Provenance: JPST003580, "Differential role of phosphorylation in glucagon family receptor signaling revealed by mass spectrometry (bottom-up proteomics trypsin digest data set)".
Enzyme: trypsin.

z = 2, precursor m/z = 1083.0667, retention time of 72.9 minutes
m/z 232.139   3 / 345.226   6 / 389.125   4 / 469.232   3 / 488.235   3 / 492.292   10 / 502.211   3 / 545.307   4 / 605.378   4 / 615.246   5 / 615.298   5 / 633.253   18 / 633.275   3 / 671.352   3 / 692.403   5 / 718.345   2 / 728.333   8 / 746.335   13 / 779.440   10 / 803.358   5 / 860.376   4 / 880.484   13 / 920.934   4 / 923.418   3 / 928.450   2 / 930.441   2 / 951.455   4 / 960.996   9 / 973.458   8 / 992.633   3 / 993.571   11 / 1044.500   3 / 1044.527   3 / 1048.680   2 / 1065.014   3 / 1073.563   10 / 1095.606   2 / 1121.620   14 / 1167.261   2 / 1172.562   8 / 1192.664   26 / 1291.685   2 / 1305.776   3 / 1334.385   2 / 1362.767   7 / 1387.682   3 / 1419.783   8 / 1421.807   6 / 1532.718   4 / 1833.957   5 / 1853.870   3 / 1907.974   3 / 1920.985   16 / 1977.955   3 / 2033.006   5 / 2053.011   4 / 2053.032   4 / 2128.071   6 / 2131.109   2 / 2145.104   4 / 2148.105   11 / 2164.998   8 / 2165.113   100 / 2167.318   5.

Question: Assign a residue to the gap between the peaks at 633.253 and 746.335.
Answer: A difference of 113.082 is observed; it matches leucine or isoleucine (L/I), residue mass 113.084.

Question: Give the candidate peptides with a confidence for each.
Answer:
1) MISEGDIGGIAQITSSLFLGR | high, 99%

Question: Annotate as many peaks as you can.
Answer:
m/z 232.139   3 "y2+" / 345.226   6 "y3+" / 389.125   4 "n/a" / 469.232   3 "n/a" / 488.235   3 "n/a" / 492.292   10 "y4+" / 502.211   3 "n/a" / 545.307   4 "n/a" / 605.378   4 "y5+" / 615.246   5 "b6-H2O+" / 615.298   5 "n/a" / 633.253   18 "b6+" / 633.275   3 "n/a" / 671.352   3 "n/a" / 692.403   5 "y6+" / 718.345   2 "a7+" / 728.333   8 "b7-H2O+" / 746.335   13 "b7+" / 779.440   10 "y7+" / 803.358   5 "b8+" / 860.376   4 "b9+" / 880.484   13 "y8+" / 920.934   4 "n/a" / 923.418   3 "n/a" / 928.450   2 "n/a" / 930.441   2 "n/a" / 951.455   4 "n/a" / 960.996   9 "y19++" / 973.458   8 "b10+" / 992.633   3 "n/a" / 993.571   11 "y9+" / 1044.500   3 "b11+" / 1044.527   3 "n/a" / 1048.680   2 "n/a" / 1065.014   3 "n/a" / 1073.563   10 "n/a" / 1095.606   2 "n/a" / 1121.620   14 "y10+" / 1167.261   2 "n/a" / 1172.562   8 "b12+" / 1192.664   26 "y11+" / 1291.685   2 "n/a" / 1305.776   3 "n/a" / 1334.385   2 "n/a" / 1362.767   7 "y13+" / 1387.682   3 "n/a" / 1419.783   8 "y14+" / 1421.807   6 "n/a" / 1532.718   4 "n/a" / 1833.957   5 "y18+" / 1853.870   3 "n/a" / 1907.974   3 "n/a" / 1920.985   16 "y19+" / 1977.955   3 "n/a" / 2033.006   5 "n/a" / 2053.011   4 "n/a" / 2053.032   4 "n/a" / 2128.071   6 "n/a" / 2131.109   2 "n/a" / 2145.104   4 "n/a" / 2148.105   11 "n/a" / 2164.998   8 "n/a" / 2165.113   100 "parent+" / 2167.318   5 "n/a".

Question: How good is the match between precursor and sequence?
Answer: Theory gives m/z 1083.0672; the error is then -0.4 ppm.

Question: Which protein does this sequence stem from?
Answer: Dual specificity protein phosphatase 14 (DUSP14, O95147), residues 18 to 38.